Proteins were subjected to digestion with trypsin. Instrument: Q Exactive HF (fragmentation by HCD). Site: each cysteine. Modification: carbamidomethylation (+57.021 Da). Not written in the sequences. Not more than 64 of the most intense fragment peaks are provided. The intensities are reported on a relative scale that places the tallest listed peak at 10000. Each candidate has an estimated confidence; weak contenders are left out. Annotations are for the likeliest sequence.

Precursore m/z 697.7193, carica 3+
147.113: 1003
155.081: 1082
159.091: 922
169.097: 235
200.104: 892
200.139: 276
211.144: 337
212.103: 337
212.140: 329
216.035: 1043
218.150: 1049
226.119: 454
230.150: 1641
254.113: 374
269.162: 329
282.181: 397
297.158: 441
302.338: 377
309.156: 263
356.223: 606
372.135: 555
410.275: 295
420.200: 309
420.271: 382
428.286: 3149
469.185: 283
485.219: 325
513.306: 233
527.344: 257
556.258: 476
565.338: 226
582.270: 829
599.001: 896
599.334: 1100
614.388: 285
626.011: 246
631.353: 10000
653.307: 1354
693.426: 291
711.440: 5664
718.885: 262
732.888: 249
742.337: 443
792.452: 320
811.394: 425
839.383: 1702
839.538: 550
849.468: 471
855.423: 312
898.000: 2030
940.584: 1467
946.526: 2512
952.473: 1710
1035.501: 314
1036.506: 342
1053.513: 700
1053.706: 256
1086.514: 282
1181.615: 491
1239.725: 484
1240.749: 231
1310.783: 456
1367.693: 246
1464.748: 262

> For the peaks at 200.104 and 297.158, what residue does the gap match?
Here the gap is 97.054, a match for proline (P) with its residue mass of 97.053.

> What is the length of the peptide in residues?
Residues: 20.

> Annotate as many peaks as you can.
147.113 → y1
218.150 → y2
428.286 → y4
614.388 → y6
711.440 → y7
356.223 → y7^2
839.538 → y8
420.271 → y8^2
940.584 → y9
1310.783 → y12
792.452 → y14^2
849.468 → y15^2
898.000 → y16^2
946.526 → y17^2
631.353 → y17^3
200.104 → b3
297.158 → b4
200.139 → y2-H2O
410.275 → y4-H2O
693.426 → y7-H2O
269.162 → a4
169.097 → int. AP
211.144 → int. PL
212.103 → int. PN
212.140 → int. TK-H2O
226.119 → int. GAP
230.150 → int. TK
282.181 → int. PLA
309.156 → int. PPN
372.135 → int. PNC
469.185 → int. PPNC
485.219 → int. PNCI
556.258 → int. PNCIA
565.338 → int. PSVPLA
582.270 → int. PPNCI
653.307 → int. PPNCIA
742.337 → int. PNCIAW
159.091 → immonium W

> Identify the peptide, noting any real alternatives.
AGAPPNCIAWITKPSVPLAK [very strong]